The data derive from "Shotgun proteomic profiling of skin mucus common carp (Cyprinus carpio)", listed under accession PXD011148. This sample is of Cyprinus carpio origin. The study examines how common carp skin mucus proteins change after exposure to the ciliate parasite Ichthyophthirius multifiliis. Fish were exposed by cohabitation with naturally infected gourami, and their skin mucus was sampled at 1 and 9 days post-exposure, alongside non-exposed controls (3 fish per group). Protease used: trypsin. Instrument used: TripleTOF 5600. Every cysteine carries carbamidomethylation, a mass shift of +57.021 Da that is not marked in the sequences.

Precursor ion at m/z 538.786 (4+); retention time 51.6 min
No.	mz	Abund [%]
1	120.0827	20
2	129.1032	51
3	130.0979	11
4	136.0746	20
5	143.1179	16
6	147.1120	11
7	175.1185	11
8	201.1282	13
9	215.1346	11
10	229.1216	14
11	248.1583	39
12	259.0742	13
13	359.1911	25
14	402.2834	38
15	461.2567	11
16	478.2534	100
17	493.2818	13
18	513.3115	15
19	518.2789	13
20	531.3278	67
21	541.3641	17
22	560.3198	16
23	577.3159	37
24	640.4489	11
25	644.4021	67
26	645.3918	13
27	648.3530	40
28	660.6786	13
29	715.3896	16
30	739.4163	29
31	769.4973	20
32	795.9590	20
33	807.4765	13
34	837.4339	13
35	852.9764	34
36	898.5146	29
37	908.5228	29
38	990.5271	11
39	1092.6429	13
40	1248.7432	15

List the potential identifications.
ATM(+15.99)QNLNDRLATYLEKVR (confident)

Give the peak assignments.
136.0746 → Y immonium
175.1185 → y1
402.2834 → y3
493.2818 → y12(3+)
513.3115 → y4-18
531.3278 → y4
644.4021 → y5
660.6786 → y16(3+)
739.4163 → y12(2+)
795.9590 → y13(2+)
807.4765 → y6
852.9764 → y14(2+)
908.5228 → y7
990.5271 → y16(2+)
1092.6429 → y9
1248.7432 → y10

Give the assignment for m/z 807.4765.
The identity of the m/z 807.4765 peak is y6: the last 6 residues (YLEKVR), charge 1+.